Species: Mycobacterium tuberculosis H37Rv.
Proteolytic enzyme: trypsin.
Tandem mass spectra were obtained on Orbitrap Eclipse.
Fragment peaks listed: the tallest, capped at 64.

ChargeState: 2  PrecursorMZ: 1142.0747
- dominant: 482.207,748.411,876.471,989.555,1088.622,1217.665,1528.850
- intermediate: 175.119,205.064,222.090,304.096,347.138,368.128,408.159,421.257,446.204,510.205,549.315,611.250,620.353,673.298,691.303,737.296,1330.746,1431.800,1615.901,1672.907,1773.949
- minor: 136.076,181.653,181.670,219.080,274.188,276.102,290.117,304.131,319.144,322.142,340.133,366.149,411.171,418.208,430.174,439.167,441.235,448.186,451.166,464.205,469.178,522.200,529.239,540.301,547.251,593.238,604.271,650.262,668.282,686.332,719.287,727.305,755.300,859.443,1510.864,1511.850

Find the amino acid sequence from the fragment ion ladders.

Charge 2+ and m/z 1142.0747 put the neutral mass of the precursor at 2282.135 Da.

The y ions, taken from the C-terminus, build up from water plus a proton (19.018):
y1 175.119: +156.101 = R
y2 274.188: +99.069 = V
y3 421.257: +147.069 = F
y4 549.315: +128.058 = Q
y5 620.353: +71.038 = A
y6 748.411: +128.058 = Q
y7 876.471: +128.060 = Q
y8 989.555: +113.084 = L/I
y9 1088.622: +99.067 = V
y10 1217.665: +129.043 = E
y11 1330.746: +113.081 = L/I
y12 1431.800: +101.054 = T
y13 1528.850: +97.050 = P
y15 1672.907: +144.057 = perhaps G + S (order unknown)
y16 1773.949: +101.042 = T
Delta mass, final y ion to intact peptide (MH+): 509.19 = an unassigned stretch

Starting from a proton (1.007), the b series reads from the N-terminus:
b? 290.117: +289.110 = an unassigned stretch
b? 347.138: +57.021 = G
b? 510.205: +163.067 = Y
b? 611.250: +101.045 = T
b? 755.300: +144.050 = perhaps G + S (order unknown)

That gives [gap 289.110]GYT[gap 144.050]PTLEVLQQAQFVR; these steps do not settle the rest. Read L as L or I.

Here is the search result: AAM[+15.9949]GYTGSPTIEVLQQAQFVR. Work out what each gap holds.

Gap 289.110 -> AAM[+15.9949] (289.110)
Gap 144.050 -> GS (144.053)
Total: 2282.137 Da calculated, 2282.135 Da from the precursor.

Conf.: 99%
Fragment matches: 175.119 -> y1 +R | 274.188 -> y2 +V | 421.257 -> y3 +F | 549.315 -> y4 +Q | 620.353 -> y5 +A | 748.411 -> y6 +Q | 876.471 -> y7 +Q | 989.555 -> y8 +L | 1088.622 -> y9 +V | 1217.665 -> y10 +E | 1330.746 -> y11 +I | 1431.800 -> y12 +T | 1528.850 -> y13 +P | 1672.907 -> y15 +GS | 1773.949 -> y16 +T | 290.117 -> b3 +AAM[+15.9949] | 347.138 -> b4 +G | 510.205 -> b5 +Y | 611.250 -> b6 +T | 755.300 -> b8 +GS | 859.443 -> y7-NH3 | 446.204 -> b5-CH4SO | 547.251 -> b6-CH4SO | 593.238 -> b6-H2O | 604.271 -> b7-CH4SO | 650.262 -> b7-H2O | 691.303 -> b8-CH4SO | 737.296 -> b8-H2O | 319.144 -> a4 | 482.207 -> a5 | 727.305 -> a8 | 205.064 -> int. M[+15.9949]G | 219.080 -> int. AM[+15.9949] | 276.102 -> int. AM[+15.9949]G | 304.131 -> int. GYT-H2O | 322.142 -> int. GYT | 368.128 -> int. M[+15.9949]GY | 439.167 -> int. AM[+15.9949]GY | 441.235 -> int. PTIE | 469.178 -> int. M[+15.9949]GYT | 540.301 -> int. PTIEV | 136.076 -> imm(Y)